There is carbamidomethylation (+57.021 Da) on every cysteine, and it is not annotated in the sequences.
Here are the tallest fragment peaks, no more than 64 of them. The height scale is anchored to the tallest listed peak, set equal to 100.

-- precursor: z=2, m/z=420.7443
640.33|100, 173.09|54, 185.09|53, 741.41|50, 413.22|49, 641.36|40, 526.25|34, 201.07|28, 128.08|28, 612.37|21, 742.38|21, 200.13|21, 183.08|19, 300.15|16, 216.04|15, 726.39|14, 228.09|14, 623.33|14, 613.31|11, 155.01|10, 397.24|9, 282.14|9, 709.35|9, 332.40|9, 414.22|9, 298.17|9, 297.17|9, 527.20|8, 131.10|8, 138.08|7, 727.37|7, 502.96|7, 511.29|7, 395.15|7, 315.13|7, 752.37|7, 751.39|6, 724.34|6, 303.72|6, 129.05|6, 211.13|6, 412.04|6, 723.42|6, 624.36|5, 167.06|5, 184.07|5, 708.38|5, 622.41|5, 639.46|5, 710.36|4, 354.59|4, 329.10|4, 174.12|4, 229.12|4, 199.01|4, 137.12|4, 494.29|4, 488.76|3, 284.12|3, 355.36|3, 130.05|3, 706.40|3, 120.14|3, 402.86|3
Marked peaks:
mz,ion
185.09,y1 +R[Label:13C(6)15N(4)]
300.15,y2 +D
413.22,y3 +I
526.25,y4 +I
640.33,y5 +N
741.41,y6 +T
201.07,b2 +VT
315.13,b3 +N
167.06,y1-H2O
282.14,y2-H2O
395.15,y3-H2O
622.41,y5-H2O
623.33,y5-NH3
723.42,y6-H2O
724.34,y6-NH3
183.08,b2-H2O
297.17,b3-H2O
298.17,b3-NH3
173.09,a2
414.22,y3 13C
527.20,y4 13C
624.36,y5-NH3 13C
641.36,y5 13C
742.38,y6 13C
Candidate: VTNIIDR[Label:13C(6)15N(4)]
Estimated confidence: 50%
Next best: VTNILDR[Label:13C(6)15N(4)] (50%)
The I/L forms fit the peaks equally well.
Precursor neutral mass: 839.474 Da

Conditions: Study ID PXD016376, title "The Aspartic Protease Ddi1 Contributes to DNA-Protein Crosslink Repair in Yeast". Species sampled: Saccharomyces cerevisiae. Experimental condition: material: chromatin fraction. The peptides result from digestion with trypsin. Instrument: Orbitrap Fusion (fragmentation by HCD). Fragment masses are of low resolution, good to about 0.5 m/z.